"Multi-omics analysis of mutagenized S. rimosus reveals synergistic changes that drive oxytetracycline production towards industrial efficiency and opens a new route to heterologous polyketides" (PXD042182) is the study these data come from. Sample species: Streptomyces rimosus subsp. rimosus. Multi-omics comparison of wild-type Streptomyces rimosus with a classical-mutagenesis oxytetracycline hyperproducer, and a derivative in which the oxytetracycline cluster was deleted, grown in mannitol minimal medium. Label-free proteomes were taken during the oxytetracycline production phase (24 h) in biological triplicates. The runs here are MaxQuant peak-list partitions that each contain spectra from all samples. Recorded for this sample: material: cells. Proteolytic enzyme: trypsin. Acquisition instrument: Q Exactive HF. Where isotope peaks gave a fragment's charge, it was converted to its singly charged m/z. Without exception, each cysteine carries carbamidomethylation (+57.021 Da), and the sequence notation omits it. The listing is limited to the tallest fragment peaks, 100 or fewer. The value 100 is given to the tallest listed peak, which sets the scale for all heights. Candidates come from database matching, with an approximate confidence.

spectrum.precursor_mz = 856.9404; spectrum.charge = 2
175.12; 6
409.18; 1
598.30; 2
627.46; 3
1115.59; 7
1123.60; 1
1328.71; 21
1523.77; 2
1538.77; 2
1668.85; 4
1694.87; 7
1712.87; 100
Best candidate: ATPDGRPWSALSAVER (60%) or something unlisted (40%)
Measured neutral mass: 1711.866 Da
Annotated peaks: 175.12 is y1 | 1115.59 is y10 | 1328.71 is y12 | 598.30 is b6 | 1538.77 is b15 | 1523.77 is y14-NH3 | 1712.87 is precursor